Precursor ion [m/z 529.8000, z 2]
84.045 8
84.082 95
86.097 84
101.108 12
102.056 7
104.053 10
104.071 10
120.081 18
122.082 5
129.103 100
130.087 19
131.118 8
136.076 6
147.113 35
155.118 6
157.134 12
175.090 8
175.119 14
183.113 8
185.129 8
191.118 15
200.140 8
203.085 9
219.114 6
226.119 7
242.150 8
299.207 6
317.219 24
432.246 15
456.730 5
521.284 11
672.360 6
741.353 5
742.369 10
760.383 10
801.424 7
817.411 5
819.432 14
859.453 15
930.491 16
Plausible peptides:
1) KAVNDVN(+0.98)GLK: 99%
Mods: deamidation on N7 | Molecular formula: C45H79N13O16 | Intensity explained: 69% | Bond coverage: 6 of 9 | Protein match: Probable rRNA-processing protein EBP2 (EBNA1BP2, Q99848) | Location: 45-54 | Precursor neutral mass: 1057.585 Da | Order taken from the database: N4-V6, G8-L9
What each peak is: 147.11 -> y1, 317.22 -> y3, 432.25 -> y4, 760.38 -> y7, 859.45 -> y8, 930.49 -> y9, 200.14 -> b2, 299.21 -> b3, 742.37 -> b7, 129.10 -> y1-H2O, 130.09 -> y1-NH3, 183.11 -> b2-NH3, 101.11 -> a1, 521.28 -> prec-NH3(2+), 84.08 -> imm. K-NH3, 86.10 -> imm. L/I

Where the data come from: Species of origin: Homo sapiens. Experimental condition: material: erythroid cells differentiated from umbilical cord blood; fraction: SCX fraction 2; method: label-free, Q Exactive. The digest was prepared with trypsin. Ions fragmented via HCD.